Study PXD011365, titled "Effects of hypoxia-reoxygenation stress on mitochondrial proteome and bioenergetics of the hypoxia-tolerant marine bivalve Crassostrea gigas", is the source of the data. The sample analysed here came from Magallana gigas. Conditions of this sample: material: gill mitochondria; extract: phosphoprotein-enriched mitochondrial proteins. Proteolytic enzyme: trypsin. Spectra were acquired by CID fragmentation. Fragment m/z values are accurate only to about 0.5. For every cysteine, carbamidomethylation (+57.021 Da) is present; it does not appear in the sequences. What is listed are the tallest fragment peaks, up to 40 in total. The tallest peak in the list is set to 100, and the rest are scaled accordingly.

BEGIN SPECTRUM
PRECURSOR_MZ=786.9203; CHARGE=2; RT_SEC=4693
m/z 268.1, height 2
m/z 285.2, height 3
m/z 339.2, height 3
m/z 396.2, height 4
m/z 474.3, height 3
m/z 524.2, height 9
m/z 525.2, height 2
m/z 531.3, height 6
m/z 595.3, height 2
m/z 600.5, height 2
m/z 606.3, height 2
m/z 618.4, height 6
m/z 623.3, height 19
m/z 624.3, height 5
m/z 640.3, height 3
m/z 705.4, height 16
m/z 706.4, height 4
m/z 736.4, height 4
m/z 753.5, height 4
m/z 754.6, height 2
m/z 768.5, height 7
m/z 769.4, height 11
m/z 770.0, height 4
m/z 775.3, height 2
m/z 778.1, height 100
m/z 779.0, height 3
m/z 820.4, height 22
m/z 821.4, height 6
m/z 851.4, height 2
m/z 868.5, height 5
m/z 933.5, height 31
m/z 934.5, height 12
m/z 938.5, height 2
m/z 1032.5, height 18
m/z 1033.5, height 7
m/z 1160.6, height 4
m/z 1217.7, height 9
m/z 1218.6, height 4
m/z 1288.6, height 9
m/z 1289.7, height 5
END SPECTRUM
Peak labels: 474.3 y4, 531.3 y5, 618.4 y6, 705.4 y7, 820.4 y8, 933.5 y9, 1032.5 y10, 1160.6 y11, 1217.7 y12, 1288.6 y13, 285.2 b3, 640.3 b7, 753.5 b8, 868.5 b9, 268.1 b3-NH3, 339.2 b4-NH3, 396.2 b5-NH3, 524.2 b6-NH3, 623.3 b7-NH3, 736.4 b8-NH3, 851.4 b9-NH3, 938.5 b10-NH3, 778.1 precursor-H2O(2+), 525.2 b6-NH3 iso1, 624.3 b7-NH3 iso1, 706.4 y7 iso1, 754.6 b8 iso1, 821.4 y8 iso1, 934.5 y9 iso1, 1033.5 y10 iso1, 1218.6 y12 iso1, 1289.7 y13 iso1
Proposed sequence: QGVAGQVLDSSGSVIR (0.99)
Formula: C65H113N21O24
Monoisotopic mass: 1571.8267 Da
Mass error: -0.4 ppm
Bonds covered: 10 of 15
Precursor neutral mass: 1571.826 Da
Residues whose order the peaks leave open: Q1-V3, S13-R16